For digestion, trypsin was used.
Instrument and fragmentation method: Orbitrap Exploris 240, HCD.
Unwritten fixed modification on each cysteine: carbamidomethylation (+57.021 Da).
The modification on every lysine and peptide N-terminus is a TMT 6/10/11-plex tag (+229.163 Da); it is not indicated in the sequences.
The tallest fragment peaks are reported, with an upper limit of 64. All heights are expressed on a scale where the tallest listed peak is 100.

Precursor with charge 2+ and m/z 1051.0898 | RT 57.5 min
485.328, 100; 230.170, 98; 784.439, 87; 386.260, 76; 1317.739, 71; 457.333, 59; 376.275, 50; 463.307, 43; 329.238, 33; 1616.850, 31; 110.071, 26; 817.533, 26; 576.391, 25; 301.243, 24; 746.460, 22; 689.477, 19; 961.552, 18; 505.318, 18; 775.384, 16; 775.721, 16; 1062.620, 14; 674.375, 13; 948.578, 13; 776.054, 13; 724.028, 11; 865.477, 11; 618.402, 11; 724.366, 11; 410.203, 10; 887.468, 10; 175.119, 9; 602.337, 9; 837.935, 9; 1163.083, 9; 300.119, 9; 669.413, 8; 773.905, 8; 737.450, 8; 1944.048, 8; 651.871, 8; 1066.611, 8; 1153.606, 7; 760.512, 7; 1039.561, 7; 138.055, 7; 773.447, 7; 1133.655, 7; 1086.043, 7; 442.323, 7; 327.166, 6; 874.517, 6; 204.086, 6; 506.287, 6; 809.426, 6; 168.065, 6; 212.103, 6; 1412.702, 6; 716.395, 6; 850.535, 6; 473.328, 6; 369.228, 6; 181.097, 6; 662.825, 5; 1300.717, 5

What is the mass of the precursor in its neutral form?
First m/z − 1.00728, then × 2: 2100.165 Da.

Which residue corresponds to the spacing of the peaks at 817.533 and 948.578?
Subtraction gives 131.045, which matches the residue mass of methionine (M) (131.040).

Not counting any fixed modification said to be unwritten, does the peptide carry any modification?
No, none to report.

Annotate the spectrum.
| m/z | ion |
|---|---|
| 376.275 | y1+ |
| 463.307 | y2+ |
| 576.391 | y3+ |
| 689.477 | y4+ |
| 760.512 | y5+ |
| 817.533 | y6+ |
| 948.578 | y7+ |
| 1062.620 | y8+ |
| 1133.655 | y9+ |
| 1317.739 | y11+ |
| 1616.850 | y14+ |
| 329.238 | b1+ |
| 386.260 | b2+ |
| 485.328 | b3+ |
| 669.413 | b5+ |
| 784.439 | b6+ |
| 1039.561 | b9+ |
| 1153.606 | b10+ |
| 1412.702 | b13+ |
| 602.337 | y10-NH3++ |
| 1300.717 | y11-NH3+ |
| 301.243 | a1+ |
| 457.333 | a3+ |
| 300.119 | int PSD |
| 230.170 | intact tag |

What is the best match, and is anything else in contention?
VGVPSDPSANMGALISK [0.99]
Probable second peptide in the scan: VISHAISEHVEDAGVHSGDATLMLPTQTISQGAIEK/4 at m/z 1050.80, with b2+ 442.323, y2+ 505.318, y3+ 618.402, b5+ 737.450, y5+ 746.460, b6+ 850.535, y6+ 874.517, y7+ 961.552, b8+ 1066.611